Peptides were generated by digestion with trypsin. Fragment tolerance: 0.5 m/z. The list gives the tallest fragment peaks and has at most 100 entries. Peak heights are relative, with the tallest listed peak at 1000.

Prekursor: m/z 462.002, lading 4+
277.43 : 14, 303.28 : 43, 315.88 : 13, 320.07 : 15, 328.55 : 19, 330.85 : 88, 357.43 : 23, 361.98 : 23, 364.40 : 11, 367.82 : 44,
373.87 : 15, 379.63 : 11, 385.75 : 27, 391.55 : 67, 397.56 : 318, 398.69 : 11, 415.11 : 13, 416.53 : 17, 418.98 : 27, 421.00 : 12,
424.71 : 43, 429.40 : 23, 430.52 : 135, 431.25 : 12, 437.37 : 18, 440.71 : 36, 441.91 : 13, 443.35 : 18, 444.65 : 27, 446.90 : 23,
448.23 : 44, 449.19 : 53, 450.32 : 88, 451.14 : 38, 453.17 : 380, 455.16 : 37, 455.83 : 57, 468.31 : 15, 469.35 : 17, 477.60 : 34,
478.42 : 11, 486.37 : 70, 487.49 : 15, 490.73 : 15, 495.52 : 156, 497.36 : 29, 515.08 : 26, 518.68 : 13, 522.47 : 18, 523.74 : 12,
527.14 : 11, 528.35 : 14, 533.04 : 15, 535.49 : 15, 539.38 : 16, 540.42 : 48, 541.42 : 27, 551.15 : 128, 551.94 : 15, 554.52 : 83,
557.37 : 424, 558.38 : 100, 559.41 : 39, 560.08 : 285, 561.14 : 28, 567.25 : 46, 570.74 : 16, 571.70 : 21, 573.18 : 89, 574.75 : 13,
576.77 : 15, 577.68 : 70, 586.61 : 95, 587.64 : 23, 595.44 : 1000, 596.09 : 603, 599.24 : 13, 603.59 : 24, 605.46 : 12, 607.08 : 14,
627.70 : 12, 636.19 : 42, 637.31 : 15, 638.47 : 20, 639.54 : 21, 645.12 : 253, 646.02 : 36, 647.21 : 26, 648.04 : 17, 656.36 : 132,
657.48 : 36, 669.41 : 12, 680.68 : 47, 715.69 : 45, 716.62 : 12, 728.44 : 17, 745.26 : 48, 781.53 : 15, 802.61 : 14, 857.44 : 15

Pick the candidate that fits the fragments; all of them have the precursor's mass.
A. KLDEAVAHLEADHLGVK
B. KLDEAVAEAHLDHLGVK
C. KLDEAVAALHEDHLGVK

The answer is B, KLDEAVAEAHLDHLGVK.

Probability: 99%
Explained peaks: y3 at 303.28 | y9^3 at 330.85 | y11^3 at 397.56 | y12^3 at 430.52 | y9^2 at 495.52 | b5 at 557.37 | b5+i at 558.38 | y10^2 at 560.08 | y16^3 at 573.18 | y11-H2O^2 at 586.61 | y11^2 at 595.44 | y12^2 at 645.12 | b6 at 656.36 | b6+i at 657.48